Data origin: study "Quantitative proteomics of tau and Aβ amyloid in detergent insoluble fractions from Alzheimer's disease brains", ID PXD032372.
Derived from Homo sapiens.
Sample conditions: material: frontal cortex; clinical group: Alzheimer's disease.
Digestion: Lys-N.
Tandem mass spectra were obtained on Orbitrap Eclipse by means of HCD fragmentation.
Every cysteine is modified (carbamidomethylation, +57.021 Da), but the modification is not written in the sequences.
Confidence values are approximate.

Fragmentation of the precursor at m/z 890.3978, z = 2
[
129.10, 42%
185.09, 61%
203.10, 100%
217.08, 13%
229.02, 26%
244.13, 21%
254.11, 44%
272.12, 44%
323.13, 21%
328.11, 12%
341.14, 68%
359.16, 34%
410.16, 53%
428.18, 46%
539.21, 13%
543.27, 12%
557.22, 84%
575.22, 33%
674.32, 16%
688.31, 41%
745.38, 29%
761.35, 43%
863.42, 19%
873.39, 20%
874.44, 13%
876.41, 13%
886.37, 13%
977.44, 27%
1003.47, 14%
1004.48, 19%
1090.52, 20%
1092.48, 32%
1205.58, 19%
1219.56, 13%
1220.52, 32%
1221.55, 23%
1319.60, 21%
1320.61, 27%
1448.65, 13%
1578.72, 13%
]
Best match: [Acetyl]-AASSSEISEMKGVEESP
Estimated confidence: confident, 99%
Monoisotopic mass: 1778.7880 Da
Mass error: -3.9 ppm
Share of listed intensity explained: 65%
Backbone bonds with an ion: 11 of 16
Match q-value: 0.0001
Protein match: Proline-rich transmembrane protein 2 (PRRT2, Q7Z6L0)
Organism: Homo sapiens
Precursor neutral mass: 1778.781 Da
Residues whose order the peaks leave open: A1-A2, S5-E6, S8-E9, K11-G12, S16-P17
Fragment ions: 185.09: b2 | 203.10: y2 | 217.08: internal SE | 244.13: a3 | 254.11: b3-H2O | 272.12: b3 | 341.14: b4-H2O | 359.16: b4 | 428.18: b5-H2O | 557.22: b6-H2O | 575.22: b6 | 688.31: b7 | 745.38: y7 | 876.41: y8 | 886.37: b9-H2O | 1092.48: y10 | 1205.58: y11 | 1220.52: b12 | 1319.60: b13 | 1320.61: b13 13C | 1448.65: b14